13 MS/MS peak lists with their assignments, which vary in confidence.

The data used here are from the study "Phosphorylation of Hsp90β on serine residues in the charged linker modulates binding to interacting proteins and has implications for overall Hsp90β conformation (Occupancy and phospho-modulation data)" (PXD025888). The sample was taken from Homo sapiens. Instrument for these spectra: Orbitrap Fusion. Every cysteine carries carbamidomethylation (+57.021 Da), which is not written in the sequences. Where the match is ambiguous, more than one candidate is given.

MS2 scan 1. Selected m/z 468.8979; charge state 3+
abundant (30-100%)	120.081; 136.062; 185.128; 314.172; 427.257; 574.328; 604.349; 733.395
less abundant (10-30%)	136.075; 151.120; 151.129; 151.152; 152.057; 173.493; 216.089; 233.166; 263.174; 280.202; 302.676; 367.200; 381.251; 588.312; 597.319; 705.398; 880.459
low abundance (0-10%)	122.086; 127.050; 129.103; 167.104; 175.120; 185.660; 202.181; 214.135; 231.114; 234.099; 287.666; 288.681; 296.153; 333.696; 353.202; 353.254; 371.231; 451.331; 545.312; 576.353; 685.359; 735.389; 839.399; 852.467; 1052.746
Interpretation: IR[+10.0083]TPS[+79.9663]GEFLER[+10.0083]
Estimated probability: 90%
Runners-up: IR[+10.0083]T[+79.9663]PSGEFLER[+10.0083] (confidence 5%)
Too few site-determining ions to place the modification firmly.
Modifications: a heavy SILAC label on R2, phosphorylation on S5 and a heavy SILAC label on R11
Interpreted peaks (first sequence): 120.081 imm(F), 185.128 y1, 214.135 y3²⁺, 263.174 b2-NH3, 280.202 b2, 287.666 y4²⁺, 302.676 b6-H3PO4²⁺, 314.172 y2, 353.254 a3, 367.200 b7-H3PO4²⁺, 381.251 b3, 427.257 y3, 574.328 y4, 597.319 y10-H3PO4²⁺, 604.349 b6-H3PO4, 685.359 y5-H2O, 733.395 b7-H3PO4, 880.459 b8-H3PO4

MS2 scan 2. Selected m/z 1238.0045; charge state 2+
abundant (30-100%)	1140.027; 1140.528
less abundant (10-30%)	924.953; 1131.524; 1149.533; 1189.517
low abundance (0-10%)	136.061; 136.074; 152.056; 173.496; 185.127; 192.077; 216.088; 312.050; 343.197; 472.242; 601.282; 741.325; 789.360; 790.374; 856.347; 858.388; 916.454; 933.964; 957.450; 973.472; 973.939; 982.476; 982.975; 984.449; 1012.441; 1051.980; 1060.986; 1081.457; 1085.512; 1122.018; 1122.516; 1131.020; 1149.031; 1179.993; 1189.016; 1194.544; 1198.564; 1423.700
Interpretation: no confident match

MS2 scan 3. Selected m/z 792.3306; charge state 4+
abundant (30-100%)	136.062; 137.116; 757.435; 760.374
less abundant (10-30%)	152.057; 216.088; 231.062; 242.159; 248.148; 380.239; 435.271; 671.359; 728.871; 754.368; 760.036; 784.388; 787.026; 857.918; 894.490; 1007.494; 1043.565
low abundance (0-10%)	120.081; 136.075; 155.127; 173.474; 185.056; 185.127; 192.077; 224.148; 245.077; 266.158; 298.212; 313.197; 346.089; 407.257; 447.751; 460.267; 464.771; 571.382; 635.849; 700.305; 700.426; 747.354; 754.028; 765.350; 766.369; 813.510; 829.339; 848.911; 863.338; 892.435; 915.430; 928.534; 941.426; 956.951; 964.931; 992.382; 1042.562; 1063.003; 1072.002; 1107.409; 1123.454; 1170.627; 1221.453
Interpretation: K[+8.0142]SGVS[+79.9663]SDNEDDDDEEDGNYLHPSLFASK[+8.0142]
Estimated probability: 50%
Runners-up: K[+8.0142]SGVSS[+79.9663]DNEDDDDEEDGNYLHPSLFASK[+8.0142] (confidence 45%)
Too few site-determining ions to place the modification firmly.
Interpreted peaks (first sequence): 120.081 imm(F), 136.075 imm(Y), 137.116 y1-H2O, 155.127 y1, 224.148 b2, 242.159 y2, 313.197 y3, 346.089 internal DDD, 380.239 b4, 447.751 y8²⁺, 460.267 y4, 671.359 y12²⁺, 728.871 y13²⁺, 757.435 y7, 784.388 y14-H2O²⁺, 848.911 y15-H2O²⁺, 857.918 y15²⁺, 863.338 b8, 894.490 y8, 915.430 y16²⁺, 992.382 b9, 1107.409 b10

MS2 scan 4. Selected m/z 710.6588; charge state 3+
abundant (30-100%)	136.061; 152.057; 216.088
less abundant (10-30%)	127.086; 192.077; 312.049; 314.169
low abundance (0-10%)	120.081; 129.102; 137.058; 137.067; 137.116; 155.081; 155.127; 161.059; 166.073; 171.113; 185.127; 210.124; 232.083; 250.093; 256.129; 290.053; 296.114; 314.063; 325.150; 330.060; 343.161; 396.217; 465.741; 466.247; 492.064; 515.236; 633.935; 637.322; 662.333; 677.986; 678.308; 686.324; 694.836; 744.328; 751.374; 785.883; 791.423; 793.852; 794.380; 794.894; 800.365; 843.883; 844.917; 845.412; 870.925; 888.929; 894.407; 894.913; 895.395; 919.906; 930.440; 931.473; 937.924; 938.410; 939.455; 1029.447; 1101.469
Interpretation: GPTSTSIDNIDGT[+79.9663]PVR[+10.0083]DER[+10.0083]
Estimated probability: 99%
Modifications: phosphorylation on T13, a heavy SILAC label on R16 and a heavy SILAC label on R19
Interpreted peaks: 127.086 a2, 155.081 b2, 185.127 y1, 256.129 b3, 314.169 y2, 325.150 b4-H2O, 343.161 b4, 396.217 y6²⁺, 466.247 y8-H3PO4²⁺, 515.236 y8²⁺, 637.322 y11-H3PO4²⁺, 694.836 y12-H3PO4²⁺, 751.374 y13-H3PO4²⁺, 791.423 y6, 794.894 y14-H3PO4²⁺, 800.365 y13²⁺, 843.883 y14²⁺, 845.412 y15-H3PO4²⁺, 888.929 y16-H3PO4²⁺, 894.407 y15²⁺, 894.913 y15²⁺ 13C, 937.924 y16²⁺, 938.410 y16²⁺ 13C, 939.455 y17-H3PO4²⁺

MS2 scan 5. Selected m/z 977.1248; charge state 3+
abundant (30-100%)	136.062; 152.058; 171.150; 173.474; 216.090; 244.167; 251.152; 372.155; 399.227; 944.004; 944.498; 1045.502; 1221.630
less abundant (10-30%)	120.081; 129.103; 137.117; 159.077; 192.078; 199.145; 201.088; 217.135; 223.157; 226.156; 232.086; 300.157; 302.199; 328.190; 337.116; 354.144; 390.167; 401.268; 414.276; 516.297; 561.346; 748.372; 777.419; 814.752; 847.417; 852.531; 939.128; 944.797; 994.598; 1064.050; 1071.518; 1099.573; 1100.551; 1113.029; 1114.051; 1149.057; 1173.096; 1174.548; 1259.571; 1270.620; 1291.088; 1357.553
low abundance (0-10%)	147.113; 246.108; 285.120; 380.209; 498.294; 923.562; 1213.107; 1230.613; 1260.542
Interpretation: no confident match

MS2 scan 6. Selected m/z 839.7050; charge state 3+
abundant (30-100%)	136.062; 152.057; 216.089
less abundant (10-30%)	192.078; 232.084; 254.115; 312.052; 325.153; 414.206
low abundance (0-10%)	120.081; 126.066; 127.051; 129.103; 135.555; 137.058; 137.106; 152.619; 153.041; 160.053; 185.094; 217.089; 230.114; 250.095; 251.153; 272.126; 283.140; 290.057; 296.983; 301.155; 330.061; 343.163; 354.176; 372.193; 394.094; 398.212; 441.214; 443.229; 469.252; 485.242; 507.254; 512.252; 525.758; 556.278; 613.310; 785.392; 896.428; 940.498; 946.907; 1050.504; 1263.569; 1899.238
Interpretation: not identified

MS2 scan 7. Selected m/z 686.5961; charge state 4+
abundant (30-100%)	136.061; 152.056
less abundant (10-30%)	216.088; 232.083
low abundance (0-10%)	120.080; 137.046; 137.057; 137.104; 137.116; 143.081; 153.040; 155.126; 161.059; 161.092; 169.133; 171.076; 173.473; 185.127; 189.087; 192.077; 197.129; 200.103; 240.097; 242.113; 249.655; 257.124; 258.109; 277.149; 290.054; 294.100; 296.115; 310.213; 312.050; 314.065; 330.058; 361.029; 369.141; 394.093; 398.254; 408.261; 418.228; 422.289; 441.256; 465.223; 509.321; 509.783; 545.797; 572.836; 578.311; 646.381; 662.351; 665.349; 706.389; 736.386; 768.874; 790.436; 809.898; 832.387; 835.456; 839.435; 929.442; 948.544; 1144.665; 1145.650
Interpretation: unassigned

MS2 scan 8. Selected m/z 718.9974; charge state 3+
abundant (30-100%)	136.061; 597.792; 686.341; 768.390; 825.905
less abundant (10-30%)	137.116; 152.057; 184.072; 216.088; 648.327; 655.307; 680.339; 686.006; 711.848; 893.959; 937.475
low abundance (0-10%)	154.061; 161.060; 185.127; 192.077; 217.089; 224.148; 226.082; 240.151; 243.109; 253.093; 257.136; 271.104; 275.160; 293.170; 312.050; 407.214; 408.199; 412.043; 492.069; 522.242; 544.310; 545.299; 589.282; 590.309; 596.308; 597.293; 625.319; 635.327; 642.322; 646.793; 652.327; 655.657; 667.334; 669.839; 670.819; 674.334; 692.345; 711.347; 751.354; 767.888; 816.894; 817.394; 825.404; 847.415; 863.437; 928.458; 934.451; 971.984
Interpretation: GGS[+79.9663]SK[+8.0142]DLLDNQSQEEQR[+10.0083]R[+10.0083]
Estimated probability: 90%
Runners-up: GGSS[+79.9663]K[+8.0142]DLLDNQSQEEQR[+10.0083]R[+10.0083] (confidence 10%)
Too few site-determining ions to place the modification firmly.
Modifications: phosphorylation on S3, a heavy SILAC label on K5, a heavy SILAC label on R17 and a heavy SILAC label on R18
Interpreted peaks (first sequence): 184.072 b3-H3PO4, 185.127 y1, 224.148 internal SK[+8.0142], 240.151 y3²⁺, 243.109 internal NQ, 271.104 b4-H3PO4, 407.214 b5-H3PO4, 522.242 b6-H3PO4, 589.282 y9-NH3²⁺, 597.792 y9²⁺, 625.319 y15³⁺, 635.327 b7-H3PO4, 646.793 y10-NH3²⁺, 655.307 y10²⁺, 686.341 p-H3PO4³⁺, 711.848 y11²⁺, 768.390 y12²⁺, 816.894 y13-H2O²⁺, 817.394 y13-NH3²⁺, 825.905 y13²⁺, 863.437 b9-H3PO4, 893.959 y14²⁺, 937.475 y15²⁺, 971.984 y16-H3PO4²⁺

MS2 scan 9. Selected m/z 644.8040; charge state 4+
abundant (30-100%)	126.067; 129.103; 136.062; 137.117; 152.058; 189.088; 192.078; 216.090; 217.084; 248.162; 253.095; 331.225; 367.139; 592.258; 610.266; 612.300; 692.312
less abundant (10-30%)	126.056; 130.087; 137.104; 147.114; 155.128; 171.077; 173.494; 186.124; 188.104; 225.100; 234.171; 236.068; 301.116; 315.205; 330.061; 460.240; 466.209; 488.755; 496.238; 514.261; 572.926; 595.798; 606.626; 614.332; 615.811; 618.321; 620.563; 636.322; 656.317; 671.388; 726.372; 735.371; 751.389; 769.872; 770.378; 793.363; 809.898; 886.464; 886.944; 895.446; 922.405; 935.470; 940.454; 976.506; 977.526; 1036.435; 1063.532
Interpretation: DHNVGSPPK[+8.0142]S[+79.9663]PTHASPQHTQTEK[+8.0142]
Estimated probability: 85%
Runners-up: DHNVGSPPK[+8.0142]SPT[+79.9663]HASPQHTQTEK[+8.0142] (confidence 5%); DHNVGSPPK[+8.0142]SPTHAS[+79.9663]PQHTQTEK[+8.0142] (confidence 5%)
Too few site-determining ions to place the modification firmly.
Modifications: a heavy SILAC label on K9, phosphorylation on S10 and a heavy SILAC label on K23
Interpreted peaks (first sequence): 137.117 y1-H2O, 155.128 y1, 225.100 a2, 253.095 b2, 331.225 internal PPK[+8.0142], 367.139 b3, 466.209 b4, 488.755 y8²⁺, 592.258 b6-H2O, 610.266 b6, 614.332 y5, 636.322 y11²⁺, 656.317 y17³⁺, 726.372 y13-H2O²⁺, 735.371 y13²⁺, 751.389 y6, 769.872 y14-H3PO4²⁺, 770.378 y14-H3PO4²⁺ 13C, 886.464 y16-H3PO4²⁺, 886.944 y15²⁺, 935.470 y16²⁺, 976.506 y8, 977.526 y8 13C, 1063.532 y9

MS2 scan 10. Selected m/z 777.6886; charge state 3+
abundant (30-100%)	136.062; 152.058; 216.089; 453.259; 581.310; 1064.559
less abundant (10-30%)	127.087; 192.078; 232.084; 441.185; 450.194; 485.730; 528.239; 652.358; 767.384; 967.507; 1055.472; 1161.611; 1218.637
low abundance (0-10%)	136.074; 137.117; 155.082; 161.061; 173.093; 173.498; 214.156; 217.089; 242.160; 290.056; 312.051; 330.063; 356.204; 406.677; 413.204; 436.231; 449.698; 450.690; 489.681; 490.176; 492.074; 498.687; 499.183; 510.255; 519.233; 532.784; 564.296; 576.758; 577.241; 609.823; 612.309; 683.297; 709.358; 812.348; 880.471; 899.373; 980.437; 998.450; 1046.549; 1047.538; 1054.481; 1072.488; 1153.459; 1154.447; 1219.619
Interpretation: QLS[+79.9663]HDHESVGPPSLDAQPNSK[+8.0142]
Estimated probability: 60%
Runners-up: QLSHDHES[+79.9663]VGPPSLDAQPNSK[+8.0142] (confidence 40%)
Too few site-determining ions to place the modification firmly.
Interpreted peaks (first sequence): 137.117 y1-H2O, 214.156 a2, 242.160 y2, 356.204 y3, 413.204 internal PSLD, 436.231 y4-NH3, 453.259 y4, 498.687 b8-H2O²⁺, 499.183 b8-NH3²⁺, 510.255 internal PPSLD, 532.784 y10²⁺, 564.296 y5-NH3, 581.310 y5, 609.823 y12²⁺, 612.309 internal PSLDAQ, 652.358 y6, 767.384 y7, 880.471 y8, 967.507 y9, 1046.549 y10-H2O, 1047.538 y10-NH3, 1064.559 y10, 1072.488 b10-H3PO4, 1153.459 b10-NH3, 1154.447 b10-NH3 13C, 1161.611 y11, 1218.637 y12

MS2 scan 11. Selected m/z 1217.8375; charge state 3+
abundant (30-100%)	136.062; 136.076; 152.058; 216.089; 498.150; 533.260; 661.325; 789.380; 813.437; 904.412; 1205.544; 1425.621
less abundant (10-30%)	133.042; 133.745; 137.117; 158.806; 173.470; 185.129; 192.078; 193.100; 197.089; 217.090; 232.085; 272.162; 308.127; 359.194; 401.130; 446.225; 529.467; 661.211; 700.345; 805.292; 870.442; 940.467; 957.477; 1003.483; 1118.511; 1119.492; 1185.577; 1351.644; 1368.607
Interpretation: K[+8.0142]ATEDFLGSSSGYSS[+79.9663]EDDYVGYSDVDQQSSSSR[+10.0083]
Estimated probability: 45%
Runners-up: K[+8.0142]ATEDFLGSSSGYS[+79.9663]SEDDYVGYSDVDQQSSSSR[+10.0083] (confidence 30%); K[+8.0142]ATEDFLGSS[+79.9663]SGYSSEDDYVGYSDVDQQSSSSR[+10.0083] (confidence 10%); K[+8.0142]ATEDFLGSSS[+79.9663]GYSSEDDYVGYSDVDQQSSSSR[+10.0083] (confidence 5%)
Too few site-determining ions to place the modification firmly.
Interpreted peaks (first sequence): 136.076 imm(Y), 185.129 y1, 272.162 y2, 308.127 internal SGY, 359.194 y3, 446.225 y4, 533.260 y5, 661.325 y6, 700.345 b6, 789.380 y7, 813.437 b7, 870.442 b8, 904.412 y8, 940.467 b9-NH3, 957.477 b9, 1003.483 y9, 1118.511 y10, 1205.544 y11, 1351.644 b13, 1368.607 y12, 1425.621 y13

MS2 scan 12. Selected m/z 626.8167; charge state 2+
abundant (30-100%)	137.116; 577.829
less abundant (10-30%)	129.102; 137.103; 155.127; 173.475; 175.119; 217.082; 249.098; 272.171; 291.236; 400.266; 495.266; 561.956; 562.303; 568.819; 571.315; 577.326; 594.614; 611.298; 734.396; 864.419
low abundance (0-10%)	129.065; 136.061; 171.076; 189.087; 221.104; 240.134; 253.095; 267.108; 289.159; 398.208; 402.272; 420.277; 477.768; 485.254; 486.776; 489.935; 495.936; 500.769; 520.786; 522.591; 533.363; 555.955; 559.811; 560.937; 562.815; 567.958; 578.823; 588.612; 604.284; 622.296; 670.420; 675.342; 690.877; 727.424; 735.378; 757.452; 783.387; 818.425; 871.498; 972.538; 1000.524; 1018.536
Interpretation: S[+79.9663]LTNSHLEK[+8.0142]K[+8.0142]
Estimated probability: 98%
Modifications: phosphorylation on S1, a heavy SILAC label on K9 and a heavy SILAC label on K10
Interpreted peaks: 137.116 y1-H2O, 155.127 y1, 253.095 a2, 291.236 y2, 398.208 b4-H3PO4, 402.272 y3-H2O, 420.277 y3, 477.768 y8-H2O²⁺, 486.776 y8²⁺, 500.769 b9-H3PO4²⁺, 533.363 y4, 577.829 p-H3PO4²⁺, 622.296 b6-H3PO4, 670.420 y5, 735.378 b7-H3PO4, 757.452 y6, 864.419 b8-H3PO4, 871.498 y7, 972.538 y8, 1000.524 b9-H3PO4

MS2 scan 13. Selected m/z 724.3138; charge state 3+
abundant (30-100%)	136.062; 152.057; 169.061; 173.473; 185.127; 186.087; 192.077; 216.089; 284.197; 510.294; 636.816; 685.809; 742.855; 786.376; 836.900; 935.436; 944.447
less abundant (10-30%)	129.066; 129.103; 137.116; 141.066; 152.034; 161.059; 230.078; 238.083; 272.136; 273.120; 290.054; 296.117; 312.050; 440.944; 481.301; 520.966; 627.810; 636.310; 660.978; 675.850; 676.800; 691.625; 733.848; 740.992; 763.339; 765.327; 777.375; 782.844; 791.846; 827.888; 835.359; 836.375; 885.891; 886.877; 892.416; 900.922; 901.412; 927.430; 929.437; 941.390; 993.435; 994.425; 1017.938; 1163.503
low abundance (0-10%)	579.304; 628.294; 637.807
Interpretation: GQSQTSPDHR[+10.0083]SDTSS[+79.9663]PEVR[+10.0083]
Estimated probability: 80%
Runners-up: GQSQTSPDHR[+10.0083]SDTS[+79.9663]SPEVR[+10.0083] (confidence 10%); GQSQTSPDHR[+10.0083]S[+79.9663]DTSSPEVR[+10.0083] (confidence 5%)
Too few site-determining ions to place the modification firmly.
Interpreted peaks (first sequence): 169.061 b2-NH3, 185.127 y1, 186.087 b2, 273.120 b3, 284.197 y2, 510.294 y4, 579.304 y5-H3PO4, 636.816 y11-H3PO4²⁺, 676.800 y11-H2O²⁺, 685.809 y11²⁺, 742.855 y13-H3PO4²⁺, 782.844 y13-H2O²⁺, 786.376 y14-H3PO4²⁺, 791.846 y13²⁺, 835.359 y14²⁺, 836.900 y15-H3PO4²⁺, 885.891 y15²⁺, 900.922 y16-H3PO4²⁺, 901.412 y16-H3PO4²⁺ 13C, 941.390 y16-NH3²⁺, 944.447 y17-H3PO4²⁺, 993.435 y17²⁺